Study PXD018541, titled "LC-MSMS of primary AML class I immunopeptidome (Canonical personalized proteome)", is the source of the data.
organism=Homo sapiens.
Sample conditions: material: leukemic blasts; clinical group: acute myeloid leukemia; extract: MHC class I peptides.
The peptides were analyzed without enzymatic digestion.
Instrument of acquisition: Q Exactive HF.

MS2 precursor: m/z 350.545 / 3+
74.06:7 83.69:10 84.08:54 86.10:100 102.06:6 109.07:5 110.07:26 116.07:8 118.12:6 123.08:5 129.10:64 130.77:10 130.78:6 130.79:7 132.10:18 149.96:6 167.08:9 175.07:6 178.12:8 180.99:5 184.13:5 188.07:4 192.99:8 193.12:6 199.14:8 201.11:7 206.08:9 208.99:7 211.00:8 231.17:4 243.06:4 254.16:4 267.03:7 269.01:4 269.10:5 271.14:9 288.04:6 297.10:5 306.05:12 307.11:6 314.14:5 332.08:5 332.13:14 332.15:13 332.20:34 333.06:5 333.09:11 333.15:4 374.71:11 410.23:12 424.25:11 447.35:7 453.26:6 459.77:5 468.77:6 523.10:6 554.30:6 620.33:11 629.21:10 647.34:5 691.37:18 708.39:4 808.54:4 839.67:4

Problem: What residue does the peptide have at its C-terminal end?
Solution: Leucine or isoleucine, symbol L/I.

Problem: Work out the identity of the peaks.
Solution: {"y1 +I": 132.10, "y2 +V": 231.17, "b4": 453.26, "b5 +T": 554.30, "b6 +H": 691.37, "b7(2+) +K": 410.23, "b8(2+) +V": 459.77, "internal-PRQTH": 620.33, "Imm-T": 74.06, "Imm-K-17": 84.08, "Imm-L/I": 86.10, "Imm-H": 110.07}

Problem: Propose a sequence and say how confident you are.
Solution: APRQTHKVI
ID confidence: 99%

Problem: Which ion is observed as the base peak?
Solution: m/z 86.10: Imm-L/I, the immonium ion of leucine or isoleucine.

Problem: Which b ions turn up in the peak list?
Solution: b4, b5, b6, b7 and b8.